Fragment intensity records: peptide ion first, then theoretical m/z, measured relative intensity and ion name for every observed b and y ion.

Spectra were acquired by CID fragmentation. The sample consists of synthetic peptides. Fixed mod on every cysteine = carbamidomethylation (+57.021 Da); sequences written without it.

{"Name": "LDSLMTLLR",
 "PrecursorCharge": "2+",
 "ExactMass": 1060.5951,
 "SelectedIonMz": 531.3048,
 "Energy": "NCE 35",
 "mzs": [948.518, 887.491, 833.491, 774.407, 746.459, 661.323, 633.375, 560.275, 502.335, 429.234, 417.249, 401.287, 373.733, 317.191, 316.150, 288.203, 229.118, 175.119],
 "intensities": [80, 73, 721, 92, 166, 60, 1000, 159, 657, 155, 53, 250, 2, 21, 143, 189, 239, 59],
 "ion": ["y8", "b8", "y7", "b7", "y6", "b6", "y5", "b5", "y4", "b4", "y7^2", "y3", "y6^2", "y5^2", "b3", "y2", "b2", "y1"]}

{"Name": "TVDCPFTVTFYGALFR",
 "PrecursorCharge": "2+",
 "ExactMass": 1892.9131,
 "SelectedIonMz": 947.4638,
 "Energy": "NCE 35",
 "mzs": [1719.809, 1693.804, 1578.777, 1572.740, 1459.656, 1418.747, 1388.619, 1331.598, 1321.694, 1174.625, 1168.534, 1073.578, 1021.466, 974.509, 920.418, 873.462, 847.406, 821.350, 789.892, 726.393, 720.302, 709.877, 661.351, 573.234, 563.330, 537.293, 506.309, 476.181, 435.271, 322.187, 316.150],
 "intensities": [14, 47, 39, 18, 31, 631, 16, 62, 78, 236, 52, 297, 27, 1000, 197, 250, 105, 75, 291, 309, 84, 169, 5, 23, 256, 10, 74, 102, 85, 42, 23],
 "ion": ["b15", "y14", "y13", "b14", "b13", "y12", "b12", "b11", "y11", "y10", "b10", "y9", "b9", "y8", "b8", "y7", "y14^2", "b7", "y13^2", "y6", "b6", "y12^2", "y11^2", "b5", "y5", "y9^2", "y4", "b4", "y3", "y2", "b3"]}

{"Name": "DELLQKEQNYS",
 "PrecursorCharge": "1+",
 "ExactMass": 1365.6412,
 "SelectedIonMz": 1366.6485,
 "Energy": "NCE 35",
 "mzs": [1261.606, 1251.622, 1122.579, 1098.543, 1009.495, 984.500, 896.411, 856.441, 768.352, 727.398, 640.257, 599.304, 511.215, 471.245, 383.156],
 "intensities": [1000, 654, 332, 676, 226, 538, 171, 608, 439, 100, 13, 109, 10, 105, 2],
 "ion": ["b10", "y10", "y9", "b9", "y8", "b8", "y7", "b7", "y6", "b6", "y5", "b5", "y4", "b4", "y3"]}

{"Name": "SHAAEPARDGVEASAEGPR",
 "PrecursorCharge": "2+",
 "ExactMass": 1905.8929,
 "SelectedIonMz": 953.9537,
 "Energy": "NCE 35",
 "mzs": [1732.789, 1635.736, 1578.714, 1449.672, 1411.692, 1378.635, 1291.603, 1243.603, 1220.565, 1091.523, 1087.501, 992.454, 972.474, 935.433, 915.453, 910.438, 866.898, 841.908, 820.406, 816.385, 806.390, 770.871, 725.339, 706.350, 687.342, 664.305, 657.823, 646.305, 622.305, 616.305, 593.268, 546.265, 529.273, 496.215, 468.220, 367.172, 329.193, 296.135],
 "intensities": [21, 25, 347, 78, 58, 23, 30, 11, 137, 25, 122, 13, 562, 1000, 40, 37, 39, 64, 49, 41, 14, 35, 31, 538, 196, 13, 14, 23, 10, 30, 3, 11, 18, 66, 11, 24, 165, 22],
 "ion": ["b18", "b17", "b16", "b15", "y14", "b14", "b13", "y12", "b12", "b11", "y11", "b10", "y10", "b9", "y9", "y18^2", "b18^2", "y17^2", "b8", "y8", "y16^2", "y15^2", "b15^2", "y14^2", "y7", "b7", "y13^2", "b13^2", "y12^2", "y6", "b6", "b11^2", "y5", "b5", "b9^2", "b4", "y3", "b3"]}

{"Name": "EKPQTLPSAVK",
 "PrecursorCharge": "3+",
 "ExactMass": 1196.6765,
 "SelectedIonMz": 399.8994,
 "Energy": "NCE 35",
 "mzs": [940.546, 794.441, 715.435, 697.388, 614.387, 584.304, 501.303, 483.256, 476.759, 470.777, 441.240, 422.250, 404.250, 358.221, 355.198, 349.198, 317.218, 307.697, 292.656, 258.145, 251.155, 246.181, 242.132, 159.113, 147.113],
 "intensities": [1, 1, 13, 11, 19, 7, 1000, 23, 5, 8, 5, 14, 3, 8, 12, 66, 80, 12, 9, 4, 259, 14, 9, 2, 10],
 "ion": ["y9", "b7", "y7", "b6", "y6", "b5", "y5", "b4", "b9^2", "y9^2", "b8^2", "y8^2", "y4", "y7^2", "b3", "b6^2", "y3", "y6^2", "b5^2", "b2", "y5^2", "y2", "b4^2", "y3^2", "y1"]}

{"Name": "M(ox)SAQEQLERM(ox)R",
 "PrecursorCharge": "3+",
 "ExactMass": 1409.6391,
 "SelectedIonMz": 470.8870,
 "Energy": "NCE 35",
 "mzs": [1176.579, 1089.499, 933.398, 848.441, 804.356, 720.382, 691.272, 618.771, 607.298, 588.793, 563.213, 553.275, 545.253, 489.245, 478.255, 434.170, 424.724, 360.695, 322.154, 306.112, 304.153, 239.631, 235.075, 175.119],
 "intensities": [1, 1, 4, 1, 16, 10, 6, 53, 30, 1000, 31, 440, 225, 311, 13, 816, 294, 97, 10, 62, 67, 53, 122, 54],
 "ion": ["y9", "b9", "b8", "y6", "b7", "y5", "b6", "b10^2", "y4", "y9^2", "b5", "y8^2", "b9^2", "y7^2", "y3", "b4", "y6^2", "y5^2", "y2", "b3", "y4^2", "y3^2", "b2", "y1"]}

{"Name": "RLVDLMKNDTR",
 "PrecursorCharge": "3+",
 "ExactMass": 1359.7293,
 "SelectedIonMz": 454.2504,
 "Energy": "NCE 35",
 "mzs": [1085.577, 992.483, 970.550, 877.456, 856.507, 764.372, 728.412, 633.331, 597.372, 546.279, 543.292, 505.237, 496.745, 484.288, 439.232, 428.757, 391.194, 382.690, 369.261, 317.169, 299.190, 276.167, 270.192, 253.122, 196.100, 185.134, 175.119],
 "intensities": [2, 1, 1, 1, 13, 10, 172, 92, 120, 23, 1000, 135, 11, 275, 333, 47, 29, 59, 33, 50, 8, 769, 7, 5, 4, 22, 43],
 "ion": ["b9", "y8", "b8", "y7", "b7", "y6", "b6", "y5", "b5", "y9^2", "b9^2", "y4", "y8^2", "b4", "y7^2", "b7^2", "y3", "y6^2", "b3", "y5^2", "b5^2", "y2", "b2", "y4^2", "y3^2", "b3^2", "y1"]}

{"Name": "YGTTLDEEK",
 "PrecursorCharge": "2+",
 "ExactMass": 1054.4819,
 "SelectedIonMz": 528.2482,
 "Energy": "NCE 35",
 "mzs": [909.384, 892.426, 835.404, 780.341, 734.357, 651.298, 633.309, 536.271, 446.717, 423.187, 418.206, 405.198, 367.682, 322.140, 317.158, 276.155, 260.616, 221.092],
 "intensities": [70, 538, 956, 88, 1000, 147, 865, 43, 10, 71, 140, 385, 37, 280, 14, 340, 5, 384],
 "ion": ["b8", "y8", "y7", "b7", "y6", "b6", "y5", "b5", "y8^2", "b4", "y7^2", "y3", "y6^2", "b3", "y5^2", "y2", "y4^2", "b2"]}

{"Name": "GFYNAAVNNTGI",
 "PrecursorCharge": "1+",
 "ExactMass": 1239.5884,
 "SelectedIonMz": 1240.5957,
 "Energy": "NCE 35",
 "mzs": [1183.574, 1109.501, 1052.480, 1036.506, 951.432, 873.442, 837.389, 759.400, 723.346, 688.362, 624.278, 617.325, 553.241, 518.257, 482.203],
 "intensities": [17, 310, 1000, 411, 321, 140, 216, 176, 773, 321, 143, 271, 78, 100, 32],
 "ion": ["y11", "b11", "b10", "y10", "b9", "y9", "b8", "y8", "b7", "y7", "b6", "y6", "b5", "y5", "b4"]}